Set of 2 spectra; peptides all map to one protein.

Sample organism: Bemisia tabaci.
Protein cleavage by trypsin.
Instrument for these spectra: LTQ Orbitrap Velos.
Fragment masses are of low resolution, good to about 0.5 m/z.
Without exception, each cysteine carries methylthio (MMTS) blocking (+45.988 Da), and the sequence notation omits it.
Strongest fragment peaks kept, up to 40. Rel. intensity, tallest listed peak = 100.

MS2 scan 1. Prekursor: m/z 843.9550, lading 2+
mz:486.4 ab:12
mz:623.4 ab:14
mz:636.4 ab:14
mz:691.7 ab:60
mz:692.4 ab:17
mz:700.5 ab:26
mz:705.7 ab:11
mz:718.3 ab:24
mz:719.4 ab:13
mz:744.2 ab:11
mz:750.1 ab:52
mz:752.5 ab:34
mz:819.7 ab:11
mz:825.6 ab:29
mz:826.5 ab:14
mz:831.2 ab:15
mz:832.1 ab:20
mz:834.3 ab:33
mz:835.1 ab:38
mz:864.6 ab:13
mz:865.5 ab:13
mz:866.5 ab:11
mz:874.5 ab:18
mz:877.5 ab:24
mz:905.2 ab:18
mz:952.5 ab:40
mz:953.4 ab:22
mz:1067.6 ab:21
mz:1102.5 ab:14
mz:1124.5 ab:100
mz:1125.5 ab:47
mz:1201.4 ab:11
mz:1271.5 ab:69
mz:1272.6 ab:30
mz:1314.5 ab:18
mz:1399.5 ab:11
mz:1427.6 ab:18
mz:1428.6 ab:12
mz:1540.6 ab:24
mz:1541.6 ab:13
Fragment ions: 486.4 is y4, 623.4 is y5, 636.4 is y11++, 700.5 is y12++, 750.1 is y13++, 752.5 is y6, 835.1 is precursor-H2O++, 952.5 is y8, 953.4 is y8 isotope, 1067.6 is y9, 1124.5 is y10, 1125.5 is y10 isotope, 1201.4 is b11, 1271.5 is y11, 1272.6 is y11 isotope, 1314.5 is b12, 1427.6 is b13, 1428.6 is b13 isotope, 1540.6 is b14, 1541.6 is b14 isotope
Leading candidate: STVQFGDTVEHLLIK
How sure: confident, 99%
Next best: none found

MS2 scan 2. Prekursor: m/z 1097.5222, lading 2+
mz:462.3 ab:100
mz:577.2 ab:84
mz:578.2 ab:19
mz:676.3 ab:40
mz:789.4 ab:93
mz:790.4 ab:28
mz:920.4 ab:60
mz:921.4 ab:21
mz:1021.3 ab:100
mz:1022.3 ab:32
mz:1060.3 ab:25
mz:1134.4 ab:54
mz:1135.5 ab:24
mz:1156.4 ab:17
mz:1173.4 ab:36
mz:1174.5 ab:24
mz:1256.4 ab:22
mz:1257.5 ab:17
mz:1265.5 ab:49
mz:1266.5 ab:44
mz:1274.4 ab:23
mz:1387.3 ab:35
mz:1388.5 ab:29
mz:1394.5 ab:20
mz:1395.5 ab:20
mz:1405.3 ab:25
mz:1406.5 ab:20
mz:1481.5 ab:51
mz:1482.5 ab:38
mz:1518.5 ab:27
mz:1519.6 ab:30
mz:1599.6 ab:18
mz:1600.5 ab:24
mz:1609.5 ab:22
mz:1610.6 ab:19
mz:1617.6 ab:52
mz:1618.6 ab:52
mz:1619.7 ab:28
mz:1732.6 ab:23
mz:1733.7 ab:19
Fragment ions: 462.3 is y4, 577.2 is y5, 578.2 is y5 isotope, 676.3 is y6, 789.4 is y7, 790.4 is y7 isotope, 920.4 is y8, 921.4 is y8 isotope, 1021.3 is y9, 1022.3 is y9 isotope, 1060.3 is b9, 1134.4 is y10, 1135.5 is y10 isotope, 1156.4 is b10-NH3, 1173.4 is b10, 1174.5 is b10 isotope, 1256.4 is b11-H2O, 1265.5 is y11, 1266.5 is y11 isotope, 1274.4 is b11, 1394.5 is y12, 1395.5 is y12 isotope, 1405.3 is b12, 1406.5 is b12 isotope, 1481.5 is y13, 1482.5 is y13 isotope, 1518.5 is b13, 1519.6 is b13 isotope, 1599.6 is b14-H2O, 1600.5 is b14-NH3, 1609.5 is y14, 1610.6 is y14 isotope, 1617.6 is b14, 1618.6 is b14 isotope, 1732.6 is b15, 1733.7 is b15 isotope
Leading candidate: VLNEEQSEMLTMLVDPMSK
How sure: confident, 99%
Next best: none found

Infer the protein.
Very long-chain specific acyl-CoA dehydrogenase, mitochondrial (BEMITA_LOCUS10862, A0A9P0ADV2).

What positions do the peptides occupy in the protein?
VLNEEQSEMLTMLVDPMSK (81-99), STVQFGDTVEHLLIK (526-540).

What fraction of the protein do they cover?
The peptides include 34 of the 641 residues of the protein (5%).